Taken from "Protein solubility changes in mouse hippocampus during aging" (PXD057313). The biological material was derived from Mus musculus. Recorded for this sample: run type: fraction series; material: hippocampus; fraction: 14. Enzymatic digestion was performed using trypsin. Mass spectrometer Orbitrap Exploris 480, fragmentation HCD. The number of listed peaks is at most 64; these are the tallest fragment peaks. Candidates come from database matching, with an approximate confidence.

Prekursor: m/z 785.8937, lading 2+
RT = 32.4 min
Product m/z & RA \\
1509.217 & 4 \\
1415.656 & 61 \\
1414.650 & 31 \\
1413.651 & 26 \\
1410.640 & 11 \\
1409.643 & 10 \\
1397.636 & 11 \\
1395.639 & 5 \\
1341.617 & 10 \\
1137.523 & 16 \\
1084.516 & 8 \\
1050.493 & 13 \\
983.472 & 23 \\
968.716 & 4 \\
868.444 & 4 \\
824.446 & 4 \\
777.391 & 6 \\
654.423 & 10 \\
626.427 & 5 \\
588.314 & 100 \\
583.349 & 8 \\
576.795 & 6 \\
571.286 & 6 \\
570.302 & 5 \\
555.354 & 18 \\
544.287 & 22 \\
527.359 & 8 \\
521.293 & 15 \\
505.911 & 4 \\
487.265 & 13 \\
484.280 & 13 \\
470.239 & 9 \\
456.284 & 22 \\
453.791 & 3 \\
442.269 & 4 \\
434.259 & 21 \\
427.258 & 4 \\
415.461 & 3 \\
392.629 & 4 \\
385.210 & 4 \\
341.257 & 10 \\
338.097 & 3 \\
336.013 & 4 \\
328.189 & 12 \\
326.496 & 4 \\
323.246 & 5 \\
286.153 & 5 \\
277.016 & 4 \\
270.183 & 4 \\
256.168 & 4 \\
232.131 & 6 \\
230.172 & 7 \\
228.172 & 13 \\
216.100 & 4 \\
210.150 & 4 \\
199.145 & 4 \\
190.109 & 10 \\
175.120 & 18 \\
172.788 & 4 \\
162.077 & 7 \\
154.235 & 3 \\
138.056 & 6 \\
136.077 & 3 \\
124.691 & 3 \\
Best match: (tmtpro)-ESPSYDTPSQR 99%
Modified residues: a TMTpro tag on the N-terminus | Elemental formula: C60[13C]7H104N16[15N]2O25 | Precursor mass error: +8.5 ppm | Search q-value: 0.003 | Observed mass: 1569.773 Da
Fragment annotation:
y5+	588.314
b6+	983.472
b1+	434.259
y1+	175.120
y10+	1137.523
b2+	521.293
y9+	1050.493
y4+	487.265
y4-NH3+	470.239
b7+	1084.516
y5-NH3+	571.286
y2-NH3+	286.153
y5-H2O+	570.302
b5+	868.444
imm. Y	136.077